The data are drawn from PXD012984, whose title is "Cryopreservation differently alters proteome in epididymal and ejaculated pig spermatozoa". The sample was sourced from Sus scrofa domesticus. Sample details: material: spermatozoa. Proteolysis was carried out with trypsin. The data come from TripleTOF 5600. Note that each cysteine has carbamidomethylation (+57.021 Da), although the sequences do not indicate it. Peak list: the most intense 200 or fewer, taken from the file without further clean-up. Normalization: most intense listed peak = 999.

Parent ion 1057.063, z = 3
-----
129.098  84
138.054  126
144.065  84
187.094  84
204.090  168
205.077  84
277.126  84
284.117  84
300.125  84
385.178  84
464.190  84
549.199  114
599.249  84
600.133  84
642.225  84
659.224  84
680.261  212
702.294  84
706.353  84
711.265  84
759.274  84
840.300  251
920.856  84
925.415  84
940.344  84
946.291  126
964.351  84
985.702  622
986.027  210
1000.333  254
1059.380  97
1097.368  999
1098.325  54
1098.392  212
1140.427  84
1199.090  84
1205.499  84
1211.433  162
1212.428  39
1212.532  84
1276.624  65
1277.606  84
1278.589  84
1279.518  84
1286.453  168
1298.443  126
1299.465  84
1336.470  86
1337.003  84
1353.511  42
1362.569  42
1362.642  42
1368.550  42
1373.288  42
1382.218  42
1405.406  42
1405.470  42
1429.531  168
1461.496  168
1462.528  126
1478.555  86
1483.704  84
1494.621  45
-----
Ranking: {"VDPGETCDCGSIKECYSNPCCTDECR": "90%"}
Modifications: only the fixed ones | Elemental formula: C121H189N37O51S6 | Calculated mass: 3168.1657 Da | Intensity explained: 44% | Backbone bonds with an ion: 11 of 25 | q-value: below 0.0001
Explained peaks:
464.19: y3
680.26: y5
840.30: y6
1000.33: y7
1097.37: y8
549.20: y8^2+
1211.43: y9
1298.44: y10
1461.50: y11
1336.47: y21^2+
1429.53: y23^2+
985.70: y24^3+
1353.51: b23^2+
1212.43: y9 13C